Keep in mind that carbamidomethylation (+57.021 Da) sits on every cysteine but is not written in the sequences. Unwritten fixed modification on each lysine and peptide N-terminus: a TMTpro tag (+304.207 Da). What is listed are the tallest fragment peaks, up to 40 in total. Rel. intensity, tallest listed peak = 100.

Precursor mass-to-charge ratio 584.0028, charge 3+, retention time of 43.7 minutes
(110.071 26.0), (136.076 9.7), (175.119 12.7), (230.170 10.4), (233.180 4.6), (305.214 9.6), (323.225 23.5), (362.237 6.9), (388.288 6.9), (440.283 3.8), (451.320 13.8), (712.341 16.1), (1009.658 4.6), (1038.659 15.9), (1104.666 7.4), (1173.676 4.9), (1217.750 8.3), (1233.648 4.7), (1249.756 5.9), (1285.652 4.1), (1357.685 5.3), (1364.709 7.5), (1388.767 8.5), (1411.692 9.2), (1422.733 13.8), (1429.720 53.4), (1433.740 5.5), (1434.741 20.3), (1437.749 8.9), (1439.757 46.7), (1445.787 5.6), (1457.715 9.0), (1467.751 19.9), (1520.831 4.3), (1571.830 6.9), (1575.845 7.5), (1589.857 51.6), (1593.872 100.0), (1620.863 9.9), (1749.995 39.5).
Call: GPFKPNYYR
Conf.: leaning, 65%
Competing matches: another sequence or form, doubtful, 35%
Neutral mass: 1748.987 Da
Matched peaks:
* 1749.995 = parent
* 712.341 = y5
* 1038.659 = b4
* 175.119 = y1
* 136.076 = imm(Y)
* 305.214 = whole tag
* 1388.767 = y8
* 362.237 = b1
* 1249.756 = b6

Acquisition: Sample source (organism): Rattus norvegicus. Conditions of this sample: material: hippocampus; time: young adult (8 weeks old at start); tmt mix: ethanol gavage and water gavage rats; fraction: 21. Enzymatic digestion was performed using trypsin. Instrument = Q Exactive HF.